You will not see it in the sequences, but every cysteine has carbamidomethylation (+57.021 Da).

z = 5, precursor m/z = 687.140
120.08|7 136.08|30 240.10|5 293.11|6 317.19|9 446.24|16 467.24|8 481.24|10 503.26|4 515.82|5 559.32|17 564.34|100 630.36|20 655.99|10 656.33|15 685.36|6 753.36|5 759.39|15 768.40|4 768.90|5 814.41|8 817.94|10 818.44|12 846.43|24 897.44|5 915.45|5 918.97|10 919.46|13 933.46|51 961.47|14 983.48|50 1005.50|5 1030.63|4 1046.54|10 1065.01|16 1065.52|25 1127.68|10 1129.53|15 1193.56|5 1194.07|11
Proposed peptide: KRADVDEFPGVAHLVSDEYEQISSEALEAAR (very strong)
Modified residues: none; Chemical formula: C148H231N41O53; Monoisotopic mass: 3430.6641 Da; Matched intensity: 78%; Backbone bonds with an ion: 18 of 30; Species: Toxoplasma gondii; Precursor neutral mass: 3430.664 Da; Order taken from the database: K1-D6, P9-H13, S16-D17, A29-R31
Assigned peaks:
F immonium 120.08
Y immonium 136.08
internal-EY 293.11
y3 317.19
y4 446.24
y9^2 467.24
b8^2 481.24
y5 559.32
y6 630.36
b18^3 655.99
b18^3 13C 656.33
b6 685.36
b20^3 753.36
y7 759.39
b14^2 768.40
b14^2 13C 768.90
b7 814.41
b15^2 817.94
b15^2 13C 818.44
y8 846.43
y9-18 915.45
b17^2 918.97
b17^2 13C 919.46
y9 933.46
b8 961.47
b18^2 983.48
y18^2 1005.50
y10 1046.54
b19^2 1065.01
y19-17^2 1065.52
b20^2 1129.53
b21^2 1193.56
b21^2 13C 1194.07

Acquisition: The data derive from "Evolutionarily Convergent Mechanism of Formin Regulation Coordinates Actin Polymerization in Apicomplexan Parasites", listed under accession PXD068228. Species: Toxoplasma gondii ME49. The sample: strain: ME49; extract: in-gel tryptic digest. Digestion was done with trypsin. Instrument of acquisition: Orbitrap Eclipse.